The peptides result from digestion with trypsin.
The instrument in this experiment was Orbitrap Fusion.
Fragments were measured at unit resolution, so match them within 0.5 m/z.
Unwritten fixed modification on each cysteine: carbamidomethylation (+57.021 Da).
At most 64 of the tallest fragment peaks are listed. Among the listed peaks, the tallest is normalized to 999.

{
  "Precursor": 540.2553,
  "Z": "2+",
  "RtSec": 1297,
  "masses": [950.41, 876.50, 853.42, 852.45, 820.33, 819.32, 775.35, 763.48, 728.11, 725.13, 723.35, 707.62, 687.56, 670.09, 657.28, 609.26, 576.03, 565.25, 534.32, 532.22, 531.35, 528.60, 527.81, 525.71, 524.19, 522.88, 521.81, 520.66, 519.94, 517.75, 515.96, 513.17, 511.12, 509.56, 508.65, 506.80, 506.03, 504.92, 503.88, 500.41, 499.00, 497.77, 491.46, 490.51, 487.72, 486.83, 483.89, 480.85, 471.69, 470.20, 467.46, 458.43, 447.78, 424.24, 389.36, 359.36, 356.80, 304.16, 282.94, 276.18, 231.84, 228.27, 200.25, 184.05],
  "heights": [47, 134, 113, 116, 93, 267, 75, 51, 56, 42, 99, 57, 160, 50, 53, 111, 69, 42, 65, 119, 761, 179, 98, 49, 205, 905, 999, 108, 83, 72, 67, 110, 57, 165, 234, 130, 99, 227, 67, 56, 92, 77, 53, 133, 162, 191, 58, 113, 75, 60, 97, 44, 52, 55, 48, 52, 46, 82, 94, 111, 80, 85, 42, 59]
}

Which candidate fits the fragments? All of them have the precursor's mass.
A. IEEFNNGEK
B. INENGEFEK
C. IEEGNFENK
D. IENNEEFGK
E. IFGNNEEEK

B (INENGEFEK). b and y ions matched to peaks: 2 for A, 10 for B, 2 for C, 6 for D and 4 for E.

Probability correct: 99%
Fragment assignments: {"precursor-H2O++": 531.35, "y7+": 852.45, "y5+": 609.26, "y2+": 276.18, "y6+": 723.35, "b2+": 228.27, "y4-H2O+": 534.32, "y8++": 483.89, "b5-NH3+": 511.12, "b6+": 657.28, "a2+": 200.25}